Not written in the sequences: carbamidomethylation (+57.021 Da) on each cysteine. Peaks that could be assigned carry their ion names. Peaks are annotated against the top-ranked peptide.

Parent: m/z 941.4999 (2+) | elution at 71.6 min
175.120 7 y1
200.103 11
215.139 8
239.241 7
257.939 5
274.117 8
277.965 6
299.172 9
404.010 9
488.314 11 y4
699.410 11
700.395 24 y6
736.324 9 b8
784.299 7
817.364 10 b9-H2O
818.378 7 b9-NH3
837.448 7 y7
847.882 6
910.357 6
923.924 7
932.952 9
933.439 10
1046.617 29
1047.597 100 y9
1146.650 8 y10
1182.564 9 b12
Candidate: ASGTSFNAVPLHPN(+0.98)TVLR, probability 0.90
Modifications: deamidation on N14
Theoretical neutral mass: 1880.9745 Da
Error: +5.7 ppm
Intensity explained: 56%
Bonds covered: 6 of 17
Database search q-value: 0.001
Order not fixed by the main ion series: A1-A8, P10-L11, P13-N14, T15-L17

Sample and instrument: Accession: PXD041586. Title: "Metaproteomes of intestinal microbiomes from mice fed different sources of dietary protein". Recorded for this sample: strain: C57BL/6J; material: feces; treatment: 20% casein protein diet. Enzyme: trypsin. Tandem mass spectra were obtained on Q Exactive HF by means of HCD fragmentation.